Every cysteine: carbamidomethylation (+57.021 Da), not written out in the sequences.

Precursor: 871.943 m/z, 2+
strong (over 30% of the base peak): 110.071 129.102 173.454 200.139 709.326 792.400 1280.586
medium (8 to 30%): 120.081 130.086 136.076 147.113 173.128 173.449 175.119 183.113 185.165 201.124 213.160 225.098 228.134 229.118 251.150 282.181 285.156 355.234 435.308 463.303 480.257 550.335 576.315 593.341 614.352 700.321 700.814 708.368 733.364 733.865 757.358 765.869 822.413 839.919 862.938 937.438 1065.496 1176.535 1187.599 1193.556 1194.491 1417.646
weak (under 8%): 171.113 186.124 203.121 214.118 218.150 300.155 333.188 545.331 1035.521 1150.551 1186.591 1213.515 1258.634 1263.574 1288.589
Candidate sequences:
  VLIHSQQNDDLFASR (very high)
Explained intensity: 57%; From protein: HD-GYP domain-containing protein (SMUL_2037, A0AA86AP42); Taxon: Sulfurospirillum multivorans; Neutral mass: 1741.871 Da
Labelled peaks:
| m/z | ion |
|---|---|
| 110.071 | immonium H |
| 120.081 | immonium F |
| 175.119 | y1 |
| 185.165 | a2 |
| 201.124 | internal DL-CO |
| 213.160 | b2 |
| 225.098 | internal HS |
| 229.118 | internal DL |
| 251.150 | internal IH |
| 333.188 | y3 |
| 435.308 | a4 |
| 463.303 | b4 |
| 480.257 | y4 |
| 550.335 | b5 |
| 576.315 | y5-NH3 |
| 593.341 | y5 |
| 700.321 | y12-H2O^2 |
| 700.814 | y12-NH3^2 |
| 708.368 | y6 |
| 709.326 | y12^2 |
| 757.358 | y13-NH3^2 |
| 765.869 | y13^2 |
| 822.413 | y14^2 |
| 862.938 | precursor-H2O^2 |
| 937.438 | y8 |
| 1035.521 | b9 |
| 1065.496 | y9 |
| 1150.551 | b10 |
| 1176.535 | y10-NH3 |
| 1193.556 | y10 |
| 1280.586 | y11 |
| 1417.646 | y12 |

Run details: Organisms in this study: Sulfurospirillum multivorans and Sulfurospirillum cavolei NBRC 109482. Sample conditions: material: cells; extract: crude extract, short SDS gel cleanup. Proteins were cut into peptides with trypsin. These are HCD spectra acquired on Orbitrap Fusion.